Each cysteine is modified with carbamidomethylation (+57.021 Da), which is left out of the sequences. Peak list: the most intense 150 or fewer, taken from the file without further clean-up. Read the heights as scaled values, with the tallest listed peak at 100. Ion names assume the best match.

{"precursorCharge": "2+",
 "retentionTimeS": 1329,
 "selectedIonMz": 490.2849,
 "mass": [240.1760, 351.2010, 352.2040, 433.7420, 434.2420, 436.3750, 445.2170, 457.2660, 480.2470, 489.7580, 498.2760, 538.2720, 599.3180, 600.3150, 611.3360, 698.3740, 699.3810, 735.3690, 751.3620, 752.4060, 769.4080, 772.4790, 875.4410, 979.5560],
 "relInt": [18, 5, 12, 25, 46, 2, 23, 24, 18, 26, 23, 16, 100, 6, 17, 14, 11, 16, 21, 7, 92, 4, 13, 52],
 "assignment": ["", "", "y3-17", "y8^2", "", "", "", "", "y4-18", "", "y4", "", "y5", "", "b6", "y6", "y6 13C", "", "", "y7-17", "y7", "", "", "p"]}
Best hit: LPAVTEPPR
Estimated confidence: near certain
Not ruled out: none in contention
PTMs: none
Monoisotopic mass: 978.5498 Da
Mass error: +5.5 ppm
Matched intensity: 63%
Bonds covered: 6 of 8
Source protein: Uncharacterized protein (CHLRE_12g509750v5, A8IKI9)
Neutral mass: 978.555 Da
Residues the ladder does not order: P7-R9

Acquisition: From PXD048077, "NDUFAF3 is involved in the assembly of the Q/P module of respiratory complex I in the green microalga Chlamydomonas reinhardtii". The sample was obtained from Chlamydomonas reinhardtii. The study asks how mitochondrial complex I, including the ferredoxin bridge and carbonic anhydrase domain, is assembled in Chlamydomonas reinhardtii, focusing on the assembly factor NDUFAF3. Mitochondria from a strain with C-terminally 3xFLAG-tagged NDUFAF3 were used for anti-FLAG immunoprecipitations, compared with wild-type mitochondria. Protein G immunoprecipitations with or without TYKY antibodies were also run, and interacting proteins were identified by mass spectrometry. Experimental condition: material: purified mitochondria; extract: immunoprecipitation eluate. Peptides were generated by digestion with trypsin. Spectrometer: Q Exactive.